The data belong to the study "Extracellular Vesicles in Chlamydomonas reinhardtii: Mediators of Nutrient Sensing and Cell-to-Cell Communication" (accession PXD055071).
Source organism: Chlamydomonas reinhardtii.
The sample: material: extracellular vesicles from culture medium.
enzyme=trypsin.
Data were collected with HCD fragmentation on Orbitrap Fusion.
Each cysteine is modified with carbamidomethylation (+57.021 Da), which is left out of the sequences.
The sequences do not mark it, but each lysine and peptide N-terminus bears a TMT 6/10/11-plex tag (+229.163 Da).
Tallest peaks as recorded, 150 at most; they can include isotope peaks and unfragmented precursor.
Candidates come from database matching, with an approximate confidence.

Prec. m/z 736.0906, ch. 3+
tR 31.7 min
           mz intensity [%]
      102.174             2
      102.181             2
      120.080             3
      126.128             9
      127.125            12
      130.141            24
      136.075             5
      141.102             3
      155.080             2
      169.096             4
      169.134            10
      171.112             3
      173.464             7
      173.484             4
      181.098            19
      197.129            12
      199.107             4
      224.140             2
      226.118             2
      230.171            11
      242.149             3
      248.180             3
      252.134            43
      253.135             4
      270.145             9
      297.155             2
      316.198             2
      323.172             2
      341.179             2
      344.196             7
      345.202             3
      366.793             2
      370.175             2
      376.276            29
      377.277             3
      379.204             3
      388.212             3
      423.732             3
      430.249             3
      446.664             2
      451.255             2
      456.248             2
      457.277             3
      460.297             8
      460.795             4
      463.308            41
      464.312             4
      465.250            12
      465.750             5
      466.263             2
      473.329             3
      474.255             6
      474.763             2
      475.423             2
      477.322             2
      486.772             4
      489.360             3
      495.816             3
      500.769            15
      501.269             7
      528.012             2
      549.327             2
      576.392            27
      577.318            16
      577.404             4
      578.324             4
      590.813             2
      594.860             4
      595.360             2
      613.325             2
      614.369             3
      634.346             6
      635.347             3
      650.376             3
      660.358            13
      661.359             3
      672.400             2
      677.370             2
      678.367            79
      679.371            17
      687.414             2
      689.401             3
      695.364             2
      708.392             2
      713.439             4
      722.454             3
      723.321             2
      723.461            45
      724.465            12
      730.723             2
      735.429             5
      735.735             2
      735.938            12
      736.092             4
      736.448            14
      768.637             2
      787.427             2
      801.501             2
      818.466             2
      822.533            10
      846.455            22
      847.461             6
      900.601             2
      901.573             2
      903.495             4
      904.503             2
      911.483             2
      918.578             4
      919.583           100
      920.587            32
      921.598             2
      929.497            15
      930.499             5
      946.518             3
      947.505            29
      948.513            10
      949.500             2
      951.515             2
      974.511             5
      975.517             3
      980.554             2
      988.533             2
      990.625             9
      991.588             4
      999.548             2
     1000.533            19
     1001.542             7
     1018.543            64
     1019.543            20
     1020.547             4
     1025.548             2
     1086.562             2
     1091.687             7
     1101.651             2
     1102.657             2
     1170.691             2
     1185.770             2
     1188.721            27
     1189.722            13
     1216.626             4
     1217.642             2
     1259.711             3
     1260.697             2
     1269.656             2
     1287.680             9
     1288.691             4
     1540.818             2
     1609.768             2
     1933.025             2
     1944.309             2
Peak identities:
m/z 376.276: y1
m/z 463.308: y2
m/z 576.392: y3
m/z 723.461: y4
m/z 822.533: y5
m/z 919.583: y6
m/z 460.297: y6(2+)
m/z 990.625: y7
m/z 495.816: y7(2+)
m/z 1188.721: y9
m/z 594.860: y9(2+)
m/z 430.249: b2
m/z 577.318: b3
m/z 678.367: b4
m/z 846.455: b6
m/z 947.505: b7
m/z 1018.543: b8
m/z 1287.680: b11
m/z 901.573: y6-18
m/z 672.400: y11-17(2+)
m/z 660.358: b4-18
m/z 929.497: b7-18
m/z 1000.533: b8-18
m/z 1269.656: b11-18
m/z 549.327: a3
m/z 650.376: a4
m/z 818.466: a6
m/z 736.092: prec(3+)
m/z 141.102: int(PA-28)
m/z 169.096: int(PA)
m/z 169.134: int(PV-28)
m/z 171.112: int(TP-28)
m/z 181.098: int(TP-18)
m/z 197.129: int(PV)
m/z 199.107: int(TP)
m/z 252.134: int(TPA-18)
m/z 270.145: int(TPA)
m/z 344.196: int(PVF)
m/z 466.263: int(PTAPV)
m/z 120.080: imm(F)
m/z 230.171: cleaved tag
m/z 126.128: tag reporter
m/z 127.125: tag reporter
m/z 130.141: tag reporter
m/z 253.135: int(TPA-18) M+1
m/z 345.202: int(PVF) M+1
m/z 377.277: y1 M+1
m/z 460.795: y6(2+) M+1
m/z 464.312: y2 M+1
m/z 578.324: b3 M+1
m/z 595.360: y9(2+) M+1
m/z 661.359: b4-18 M+1
m/z 679.371: b4 M+1
m/z 724.465: y4 M+1
m/z 847.461: b6 M+1
m/z 920.587: y6 M+1
m/z 921.598: y6 M+2
m/z 930.499: b7-18 M+1
m/z 948.513: b7 M+1
m/z 1001.542: b8-18 M+1
m/z 1019.543: b8 M+1
m/z 1020.547: b8 M+2
m/z 1189.722: y9 M+1
m/z 1288.691: b11 M+1
Interpretation: EAFTPATAPTAPVFLSK
Confidence: secure
Molecular formula: C98[13C]8H166N20[15N]2O28; Matched intensity: 77%; Bonds covered: 13 of 16; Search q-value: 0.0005; Species: Chlamydomonas reinhardtii; Order taken from the database: E1-A2, P5-A6, P9-T10